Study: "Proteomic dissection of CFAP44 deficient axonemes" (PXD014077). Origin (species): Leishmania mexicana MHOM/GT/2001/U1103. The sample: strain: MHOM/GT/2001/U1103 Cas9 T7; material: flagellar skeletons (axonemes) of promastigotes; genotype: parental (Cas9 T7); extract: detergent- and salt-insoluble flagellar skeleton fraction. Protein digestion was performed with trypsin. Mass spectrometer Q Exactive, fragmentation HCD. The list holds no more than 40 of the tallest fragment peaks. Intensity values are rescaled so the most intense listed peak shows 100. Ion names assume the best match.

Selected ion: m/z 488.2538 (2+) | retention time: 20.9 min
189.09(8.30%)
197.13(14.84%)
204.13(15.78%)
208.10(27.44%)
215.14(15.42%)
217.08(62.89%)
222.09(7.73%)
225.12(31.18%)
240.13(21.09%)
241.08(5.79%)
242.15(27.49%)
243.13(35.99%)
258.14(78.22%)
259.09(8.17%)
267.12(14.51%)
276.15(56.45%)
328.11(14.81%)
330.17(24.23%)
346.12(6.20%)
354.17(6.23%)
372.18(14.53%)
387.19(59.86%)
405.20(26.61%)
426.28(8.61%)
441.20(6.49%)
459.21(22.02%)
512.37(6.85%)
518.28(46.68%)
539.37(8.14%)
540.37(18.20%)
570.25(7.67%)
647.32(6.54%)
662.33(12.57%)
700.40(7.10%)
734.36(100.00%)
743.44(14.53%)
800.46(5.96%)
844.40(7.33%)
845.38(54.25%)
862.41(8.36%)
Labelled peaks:
189.09 int SE-CO
215.14 int EL-CO
217.08 int SE
225.12 b2-NH3
241.08 int EE-H2O
242.15 b2
243.13 int EL
258.14 y2-H2O
259.09 int EE
276.15 y2
330.17 int SEL
354.17 int ELE-H2O
372.18 int ELE
387.19 y3-H2O
405.20 y3
441.20 b4-NH3
459.21 int SELE
518.28 y4
647.32 y5
734.36 y6
844.40 y7-H2O
845.38 y7-NH3
862.41 y7
Proposed peptide: LQSELEEK [almost certain]
Mods: none; Molecular formula: C41H70N10O17; Monoisotopic mass: 974.4920 Da; Precursor error: +1.0 ppm; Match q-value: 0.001; Neutral mass: 974.493 Da; Stretches of unproven order: E7-K8